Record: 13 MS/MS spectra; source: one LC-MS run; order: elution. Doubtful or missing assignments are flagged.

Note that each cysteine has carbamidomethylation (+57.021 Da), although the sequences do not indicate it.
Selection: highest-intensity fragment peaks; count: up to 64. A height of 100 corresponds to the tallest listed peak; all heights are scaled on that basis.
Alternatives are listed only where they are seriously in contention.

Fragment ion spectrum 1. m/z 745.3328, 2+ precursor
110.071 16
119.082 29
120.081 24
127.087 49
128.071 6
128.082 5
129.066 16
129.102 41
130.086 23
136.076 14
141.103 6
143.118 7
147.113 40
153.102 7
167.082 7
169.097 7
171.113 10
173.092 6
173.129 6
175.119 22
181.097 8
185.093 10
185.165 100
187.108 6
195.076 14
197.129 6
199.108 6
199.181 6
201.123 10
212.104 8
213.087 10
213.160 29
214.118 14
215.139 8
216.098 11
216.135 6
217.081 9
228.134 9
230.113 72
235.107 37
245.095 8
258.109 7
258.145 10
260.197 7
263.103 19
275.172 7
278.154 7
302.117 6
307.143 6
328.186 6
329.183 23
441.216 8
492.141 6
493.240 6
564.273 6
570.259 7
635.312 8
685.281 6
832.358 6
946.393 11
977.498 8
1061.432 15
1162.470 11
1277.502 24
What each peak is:
147.113  y1
278.154  y2
441.216  y3
570.259  y4
685.281  y5
832.358  y6
946.393  y7
1061.432  y8
1162.470  y9
1277.502  y10
213.160  b2
328.186  b3
129.102  y1-H2O
130.086  y1-NH3
185.165  a2
120.081  imm F
136.076  imm Y
Plausible peptides:
1. LVDTN[Deamidated]NFDEYMK (confidence 90%)
2. LVDTNN[Deamidated]FDEYMK (confidence 5%)

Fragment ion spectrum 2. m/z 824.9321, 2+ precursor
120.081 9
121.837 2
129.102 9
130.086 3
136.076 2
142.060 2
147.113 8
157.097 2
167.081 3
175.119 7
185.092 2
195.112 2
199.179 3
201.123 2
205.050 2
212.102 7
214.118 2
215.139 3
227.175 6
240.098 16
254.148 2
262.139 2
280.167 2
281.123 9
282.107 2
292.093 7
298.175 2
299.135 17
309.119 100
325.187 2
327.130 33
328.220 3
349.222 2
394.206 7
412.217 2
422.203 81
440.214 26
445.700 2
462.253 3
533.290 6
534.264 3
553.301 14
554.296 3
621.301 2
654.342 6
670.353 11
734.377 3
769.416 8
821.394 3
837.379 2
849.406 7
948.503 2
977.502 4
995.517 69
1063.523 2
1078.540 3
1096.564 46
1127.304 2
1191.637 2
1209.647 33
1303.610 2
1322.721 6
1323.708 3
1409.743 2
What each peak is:
147.113  y1
262.139  y2
462.253  y4
533.290  y5
670.353  y6
769.416  y7
995.517  y9
1096.564  y10
1209.647  y11
1322.721  y12
1409.743  y13
240.098  b2
327.130  b3
440.214  b4
553.301  b5
654.342  b6
129.102  y1-H2O
130.086  y1-NH3
977.502  y9-H2O
1078.540  y10-H2O
1191.637  y11-H2O
309.119  b3-H2O
422.203  b4-H2O
734.377  b7-NH3
212.102  a2
299.135  a3
412.217  a4
157.097  int PS-CO
167.081  int PS-H2O
185.092  int PS
199.179  int LL-CO
201.123  int SL
215.139  int LT
227.175  int LL
280.167  int PSL-H2O
298.175  int PSL
328.220  int LLT
534.264  int PEVHA
621.301  int PEVHAS
Plausible peptides:
1. [Formyl]-NPSLLTPEVHASLDK (confidence 90%)

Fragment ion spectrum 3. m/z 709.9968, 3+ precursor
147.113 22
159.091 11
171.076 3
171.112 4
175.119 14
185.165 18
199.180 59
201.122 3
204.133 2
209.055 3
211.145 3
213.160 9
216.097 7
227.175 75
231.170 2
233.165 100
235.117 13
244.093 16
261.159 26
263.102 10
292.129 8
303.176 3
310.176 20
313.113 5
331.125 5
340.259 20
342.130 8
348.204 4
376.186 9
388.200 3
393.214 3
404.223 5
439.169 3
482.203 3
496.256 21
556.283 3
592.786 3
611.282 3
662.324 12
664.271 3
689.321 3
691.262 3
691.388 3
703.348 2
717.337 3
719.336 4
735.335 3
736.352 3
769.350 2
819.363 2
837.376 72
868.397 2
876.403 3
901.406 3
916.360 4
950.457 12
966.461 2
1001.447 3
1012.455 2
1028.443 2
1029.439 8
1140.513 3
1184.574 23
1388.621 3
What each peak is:
147.113  y1
310.176  y2
496.256  y3
611.282  y4
837.376  y6
950.457  y7
1184.574  y9
592.786  y9(2+)
1388.621  y11
261.159  b2
376.186  b3
819.363  y6-H2O
233.165  a2
211.145  int IP
216.097  int QS
235.117  int PH
244.093  int DQ
263.102  int FD
292.129  int SFG
313.113  int DQS-H2O
331.125  int DQS
342.130  int PED
348.204  int PHI
689.321  int PHIPED
159.091  imm W
Plausible peptides:
1. LFDQSFGM[Oxidation]PHIPEDWYK selected as M+2 (confidence 98%)

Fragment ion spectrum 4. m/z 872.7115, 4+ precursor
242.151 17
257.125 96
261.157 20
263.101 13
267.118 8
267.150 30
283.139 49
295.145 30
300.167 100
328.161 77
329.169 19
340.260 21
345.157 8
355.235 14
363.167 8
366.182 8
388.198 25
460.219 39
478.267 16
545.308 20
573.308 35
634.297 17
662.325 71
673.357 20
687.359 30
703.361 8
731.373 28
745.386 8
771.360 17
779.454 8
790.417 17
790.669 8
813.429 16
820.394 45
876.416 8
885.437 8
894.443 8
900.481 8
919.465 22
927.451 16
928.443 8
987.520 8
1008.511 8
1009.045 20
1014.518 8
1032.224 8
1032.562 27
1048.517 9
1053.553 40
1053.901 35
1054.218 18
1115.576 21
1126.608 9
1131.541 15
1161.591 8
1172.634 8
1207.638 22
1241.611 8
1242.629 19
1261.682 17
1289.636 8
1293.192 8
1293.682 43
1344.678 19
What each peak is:
261.157  y2
634.297  y6
771.360  y7
927.451  y9
1241.611  y12
1115.576  y21(2+)
1207.638  y23(2+)
1293.682  y25(2+)
900.481  y26(3+)
987.520  y28(3+)
1053.553  y30(3+)
257.125  b4
328.161  b5
1261.682  y25-CH4SO(2+)
300.167  a5
345.157  int TFN-H2O
363.167  int TFN
460.219  int PTFN
573.308  int PTFNI
Plausible peptides:
1. GAAGAPTFNITAAITN[Deamidated]KTIVLAM[Oxidation]GKEGVHGGCVNK selected as M+2 (confidence 75%)
2. GAAGAPTFNITAAITNKTIVLAM[Oxidation]GKEGVHGGCVNK selected as M+3 (confidence 10%)

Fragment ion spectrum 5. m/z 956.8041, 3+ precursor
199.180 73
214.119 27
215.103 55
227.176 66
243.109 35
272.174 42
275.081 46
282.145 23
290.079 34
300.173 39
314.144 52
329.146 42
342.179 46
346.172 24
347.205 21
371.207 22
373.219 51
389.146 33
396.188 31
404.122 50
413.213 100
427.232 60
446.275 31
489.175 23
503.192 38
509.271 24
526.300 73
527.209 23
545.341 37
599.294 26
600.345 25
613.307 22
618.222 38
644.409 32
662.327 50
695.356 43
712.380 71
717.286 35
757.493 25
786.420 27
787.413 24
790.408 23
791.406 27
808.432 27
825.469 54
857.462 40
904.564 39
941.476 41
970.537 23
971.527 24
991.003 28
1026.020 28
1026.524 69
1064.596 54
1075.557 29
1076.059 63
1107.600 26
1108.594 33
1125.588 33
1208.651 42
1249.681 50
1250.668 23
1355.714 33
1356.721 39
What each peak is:
272.174  y2
373.219  y3
600.345  y5
786.420  y6
857.462  y7
970.537  y8
1107.600  y9
1208.651  y10
1355.714  y11
790.408  y13(2+)
1026.020  y18(2+)
1075.557  y19(2+)
215.103  b2
329.146  b3
489.175  b4
618.222  b5
717.286  b6
371.207  int LAW
389.146  int CEV
404.122  int NCE
503.192  int VNCE
1026.524  y18(2+) 13C
1076.059  y19(2+) 13C
1108.594  y9 13C
1356.721  y11 13C
Plausible peptides:
1. DVNCEVVAVSVDSHFTHLAWINTPR selected as M+2 (confidence 99%)

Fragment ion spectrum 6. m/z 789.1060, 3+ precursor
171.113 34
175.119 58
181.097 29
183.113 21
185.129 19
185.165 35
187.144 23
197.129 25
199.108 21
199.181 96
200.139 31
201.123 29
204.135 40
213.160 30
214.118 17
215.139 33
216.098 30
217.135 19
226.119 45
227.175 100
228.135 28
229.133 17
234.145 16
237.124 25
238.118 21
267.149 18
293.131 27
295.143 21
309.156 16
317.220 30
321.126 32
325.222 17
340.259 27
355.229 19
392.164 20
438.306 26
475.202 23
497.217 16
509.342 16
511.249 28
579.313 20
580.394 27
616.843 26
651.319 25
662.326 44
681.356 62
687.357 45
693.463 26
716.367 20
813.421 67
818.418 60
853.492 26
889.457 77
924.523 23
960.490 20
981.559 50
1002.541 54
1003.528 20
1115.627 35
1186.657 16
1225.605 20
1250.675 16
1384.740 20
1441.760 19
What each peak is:
234.145  y2
511.249  y5
681.356  y7
818.418  y8
889.457  y9
1002.541  y10
1115.627  y11
1186.657  y12
1384.740  y14
1441.760  y15
325.222  b3
438.306  b4
509.342  b5
693.463  b7
853.492  b8
924.523  b9
981.559  b10
1250.675  b13
616.843  b13-H2O(2+)
226.119  int AGP
228.135  int GIG
Plausible peptides:
1. [Delta:H(2)C(2)]-KGLIAAICAGPTALLAHGIGYGSK (confidence 85%)

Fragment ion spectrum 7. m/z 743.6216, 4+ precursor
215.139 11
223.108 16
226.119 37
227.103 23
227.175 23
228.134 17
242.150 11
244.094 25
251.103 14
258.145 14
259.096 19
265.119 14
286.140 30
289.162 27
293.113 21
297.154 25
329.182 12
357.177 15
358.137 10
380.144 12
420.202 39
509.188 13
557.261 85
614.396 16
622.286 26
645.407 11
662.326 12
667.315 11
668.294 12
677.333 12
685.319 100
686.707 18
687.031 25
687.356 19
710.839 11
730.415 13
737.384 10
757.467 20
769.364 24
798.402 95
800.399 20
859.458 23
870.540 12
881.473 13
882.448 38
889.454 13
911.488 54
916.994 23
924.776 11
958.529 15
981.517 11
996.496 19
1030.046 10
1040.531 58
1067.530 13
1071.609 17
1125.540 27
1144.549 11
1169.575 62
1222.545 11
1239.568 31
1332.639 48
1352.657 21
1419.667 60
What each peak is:
289.162  y2
420.202  y3
557.261  y4
685.319  y5
798.402  y6
911.488  y7
1040.531  y8
1169.575  y9
1332.639  y10
1419.667  y11
668.294  y5-NH3
223.108  int SY-CO
227.175  int II
228.134  int LN
242.150  int IQ
244.094  int NE
251.103  int SY
265.119  int YE-CO
286.140  int N[Deamidated]GL
293.113  int YE
357.177  int LNE
358.137  int NEN
380.144  int SYE
509.188  int SYEE
Plausible peptides:
1. VVN[Deamidated]GLAQHFLNENLSYEEIIQHMNR selected as M+2 (confidence 45%)
2. VVNGLAQHFLN[Deamidated]ENLSYEEIIQHMNR selected as M+2 (confidence 25%)
3. VVNGLAQHFLNEN[Deamidated]LSYEEIIQHMNR selected as M+2 (confidence 15%)

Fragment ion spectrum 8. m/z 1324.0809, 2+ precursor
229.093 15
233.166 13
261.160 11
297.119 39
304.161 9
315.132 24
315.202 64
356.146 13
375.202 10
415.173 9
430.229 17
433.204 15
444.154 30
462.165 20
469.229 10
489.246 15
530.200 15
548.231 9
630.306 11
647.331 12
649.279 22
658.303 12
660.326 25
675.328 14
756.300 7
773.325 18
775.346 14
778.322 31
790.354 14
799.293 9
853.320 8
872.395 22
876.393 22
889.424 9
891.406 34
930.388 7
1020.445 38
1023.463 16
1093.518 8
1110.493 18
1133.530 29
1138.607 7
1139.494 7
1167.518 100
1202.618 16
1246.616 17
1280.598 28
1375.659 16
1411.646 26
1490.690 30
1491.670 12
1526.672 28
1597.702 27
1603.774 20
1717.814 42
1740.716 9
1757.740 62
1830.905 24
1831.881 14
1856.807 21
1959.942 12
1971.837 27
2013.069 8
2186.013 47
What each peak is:
315.202  y3
430.229  y4
660.326  y6
775.346  y7
876.393  y8
1023.463  y9
1110.493  y10
1167.518  y11
1280.598  y12
1411.646  y13
1526.672  y14
1597.702  y15
1757.740  y16
1856.807  y17
1971.837  y18
261.160  b2
375.202  b3
489.246  b4
675.328  b5
790.354  b6
889.424  b7
1740.716  y16-NH3
658.303  b5-NH3
773.325  b6-NH3
872.395  b7-NH3
233.166  a2
647.331  a5
229.093  int NN
415.173  int NNW
530.200  int NNWD
Plausible peptides:
1. LFNNWDVCADMIGSFTDTEDPAK selected as M+1 (confidence 99%)

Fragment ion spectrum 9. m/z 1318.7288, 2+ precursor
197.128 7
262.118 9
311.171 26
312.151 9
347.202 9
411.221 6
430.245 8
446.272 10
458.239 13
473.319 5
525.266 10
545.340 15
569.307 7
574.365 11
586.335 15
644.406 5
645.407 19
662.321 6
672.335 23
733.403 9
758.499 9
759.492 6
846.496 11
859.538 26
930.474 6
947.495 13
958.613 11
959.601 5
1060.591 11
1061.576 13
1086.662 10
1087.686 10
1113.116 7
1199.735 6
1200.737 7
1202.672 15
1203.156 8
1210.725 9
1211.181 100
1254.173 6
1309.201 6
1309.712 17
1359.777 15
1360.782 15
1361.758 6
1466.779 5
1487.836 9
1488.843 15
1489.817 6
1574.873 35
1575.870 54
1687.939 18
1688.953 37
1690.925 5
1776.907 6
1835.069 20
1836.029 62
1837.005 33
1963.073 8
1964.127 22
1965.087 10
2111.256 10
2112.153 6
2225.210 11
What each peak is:
473.319  y4
574.365  y5
645.407  y6
758.499  y7
859.538  y8
958.613  y9
1086.662  y10
1199.735  y11
1359.777  y12
1488.843  y13
1575.870  y14
1688.953  y15
1836.029  y16
1964.127  y17
2225.210  y19
1113.116  y19(2+)
1211.181  y21(2+)
312.151  b3
411.221  b4
525.266  b5
672.335  b6
947.495  b8
1060.591  b9
1776.907  b15
1202.672  y21-NH3(2+)
930.474  b8-NH3
1309.201  prec-H2O(2+)
1309.712  prec-NH3(2+)
197.128  int PV
262.118  int NF
311.171  int PVN
458.239  int PVNF
586.335  int PVNFK
733.403  int PVNFKF
1200.737  y11 13C
1360.782  y12 13C
Plausible peptides:
1. VDPVNFKFLSQ[Deamidated]CLQVTLATRLGK selected as M+1 (confidence 85%)

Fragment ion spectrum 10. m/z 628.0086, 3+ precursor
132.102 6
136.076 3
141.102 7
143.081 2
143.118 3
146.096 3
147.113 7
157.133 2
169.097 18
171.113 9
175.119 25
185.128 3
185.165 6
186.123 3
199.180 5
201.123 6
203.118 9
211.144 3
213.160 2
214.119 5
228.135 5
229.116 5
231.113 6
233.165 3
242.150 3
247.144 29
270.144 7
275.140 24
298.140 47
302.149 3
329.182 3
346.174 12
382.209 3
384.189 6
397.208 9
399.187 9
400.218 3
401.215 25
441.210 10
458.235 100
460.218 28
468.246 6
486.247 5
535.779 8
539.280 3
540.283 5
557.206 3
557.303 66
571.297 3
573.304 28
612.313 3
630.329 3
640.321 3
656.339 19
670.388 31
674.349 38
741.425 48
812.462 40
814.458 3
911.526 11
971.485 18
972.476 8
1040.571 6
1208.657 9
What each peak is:
175.119  y1
401.215  y3
458.235  y4
557.303  y5
670.388  y6
741.425  y7
812.462  y8
911.526  y9
1040.571  y10
1208.657  y12
275.140  b2
346.174  b3
460.218  b4
573.304  b5
674.349  b6
971.485  b9
384.189  y3-NH3
441.210  y4-NH3
540.283  y5-NH3
656.339  b6-H2O
247.144  a2
141.102  int PA-CO
143.081  int AA
143.118  int VA-CO
157.133  int AL-CO
169.097  int PA
171.113  int VA
185.128  int AL
185.165  int LV-CO
201.123  int EV-CO
213.160  int LV
228.135  int NI
229.116  int EV
242.150  int VAA
270.144  int TPA
298.140  int PAE
329.182  int NIT
397.208  int PAEV
399.187  int TPAE
400.218  int ANIT
468.246  int PAEVA
539.280  int PAEVAA
Plausible peptides:
1. [Delta:H(2)C(2)]-TFANITPAEVAALVGPER (confidence 85%)

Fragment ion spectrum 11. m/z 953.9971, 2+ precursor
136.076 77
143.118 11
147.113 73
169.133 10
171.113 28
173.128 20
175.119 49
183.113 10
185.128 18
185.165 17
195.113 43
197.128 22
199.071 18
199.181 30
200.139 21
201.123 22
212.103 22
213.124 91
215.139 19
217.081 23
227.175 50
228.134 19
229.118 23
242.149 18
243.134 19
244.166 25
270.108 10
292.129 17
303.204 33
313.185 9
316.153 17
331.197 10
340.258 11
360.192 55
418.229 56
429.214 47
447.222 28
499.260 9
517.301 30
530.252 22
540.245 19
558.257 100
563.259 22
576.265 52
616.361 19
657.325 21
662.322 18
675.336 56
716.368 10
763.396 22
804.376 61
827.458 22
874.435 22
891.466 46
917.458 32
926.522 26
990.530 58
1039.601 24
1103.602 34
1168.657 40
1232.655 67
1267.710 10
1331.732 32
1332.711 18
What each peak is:
147.113  y1
303.204  y3
418.229  y4
517.301  y5
616.361  y6
763.396  y7
891.466  y8
990.530  y9
1103.602  y10
1232.655  y11
1331.732  y12
213.124  b2
360.192  b3
447.222  b4
576.265  b5
675.336  b6
804.376  b7
917.458  b8
827.458  y8-CH4SO
874.435  y8-NH3
1168.657  y11-CH4SO
195.113  b2-H2O
429.214  b4-H2O
558.257  b5-H2O
657.325  b6-H2O
185.128  a2
199.071  int SE-H2O
200.139  int VQ-CO
201.123  int EV-CO
215.139  int EL-CO
217.081  int SE
228.134  int VQ
229.118  int EV
243.134  int EL
292.129  int GFS
316.153  int SEV
Plausible peptides:
1. [Acetyl]-LGFSEVELVQM[Oxidation]VVDGVK (confidence 90%)

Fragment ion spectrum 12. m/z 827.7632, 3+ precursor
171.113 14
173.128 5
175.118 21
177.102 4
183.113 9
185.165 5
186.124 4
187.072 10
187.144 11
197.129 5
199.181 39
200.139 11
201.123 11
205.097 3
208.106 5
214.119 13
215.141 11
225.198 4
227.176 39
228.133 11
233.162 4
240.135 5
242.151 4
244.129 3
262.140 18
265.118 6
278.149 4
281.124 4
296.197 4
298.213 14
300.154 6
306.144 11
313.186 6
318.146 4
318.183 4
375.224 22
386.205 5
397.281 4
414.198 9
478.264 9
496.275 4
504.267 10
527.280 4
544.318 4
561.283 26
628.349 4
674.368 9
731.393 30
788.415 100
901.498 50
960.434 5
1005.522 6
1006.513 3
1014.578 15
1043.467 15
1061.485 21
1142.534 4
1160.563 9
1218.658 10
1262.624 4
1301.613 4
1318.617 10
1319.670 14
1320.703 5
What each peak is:
262.140  y2
375.224  y3
504.267  y4
561.283  y5
674.368  y6
731.393  y7
788.415  y8
901.498  y9
1014.578  y10
227.176  b2
298.213  b3
397.281  b4
544.318  b5
960.434  b9
1061.485  b10
1318.617  b13
244.129  y2-H2O
1043.467  b10-H2O
1142.534  b11-H2O
199.181  a2
171.113  int AV
173.128  int TV-CO
177.102  int GF-CO
183.113  int TV-H2O
187.072  int GE
201.123  int TV
205.097  int GF
228.133  int LGG
300.154  int IGE
306.144  int TGF
318.146  int AVM[Oxidation]
318.183  int GFL
Plausible peptides:
1. LIAVM[Oxidation]GDEDTVTGFLLGGIGELDK selected as M+2 (confidence 99%)

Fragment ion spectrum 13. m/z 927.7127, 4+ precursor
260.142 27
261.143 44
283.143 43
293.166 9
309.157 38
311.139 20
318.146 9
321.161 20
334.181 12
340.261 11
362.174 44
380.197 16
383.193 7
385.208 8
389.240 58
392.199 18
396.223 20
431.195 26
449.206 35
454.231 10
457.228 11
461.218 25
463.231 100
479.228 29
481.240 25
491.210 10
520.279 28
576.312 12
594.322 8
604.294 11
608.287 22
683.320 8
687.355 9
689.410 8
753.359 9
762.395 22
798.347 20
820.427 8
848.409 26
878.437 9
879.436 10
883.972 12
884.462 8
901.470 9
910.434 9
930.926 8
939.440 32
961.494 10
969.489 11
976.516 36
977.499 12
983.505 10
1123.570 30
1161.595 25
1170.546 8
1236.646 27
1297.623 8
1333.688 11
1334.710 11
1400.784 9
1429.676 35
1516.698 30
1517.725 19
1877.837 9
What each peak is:
261.143  y2
389.240  y3
520.279  y4
1123.570  y9
1236.646  y10
362.174  b3
449.206  b4
939.440  b18(2+)
385.208  b4-CH4SO
431.195  b4-H2O
1170.546  b23-H2O(2+)
334.181  a3
309.157  int PPN
457.228  int DVEL
481.240  int PPNAT
491.210  int FDVE
594.322  int PPNATL
Plausible peptides:
1. M[Oxidation]TISPDYAYGSTGHPGIIPPNATLIFDVELMKLE selected as M+1 (confidence 55%)
2. M[Oxidation]TISPDYAYGSTGHPGIIPPN[Deamidated]ATLIFDVELMKLE (confidence 35%)

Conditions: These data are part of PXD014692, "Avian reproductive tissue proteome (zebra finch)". Sample from Taeniopygia guttata. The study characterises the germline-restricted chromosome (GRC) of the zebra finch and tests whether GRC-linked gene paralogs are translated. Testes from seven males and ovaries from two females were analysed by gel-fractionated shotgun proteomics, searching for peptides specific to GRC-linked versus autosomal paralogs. Recorded for this sample: run type: fraction series; extract: RIPA buffer protein extract, SDS-PAGE in-gel tryptic digest. Enzyme used for proteolysis: trypsin. Spectra were acquired by HCD fragmentation; the instrument was Q Exactive.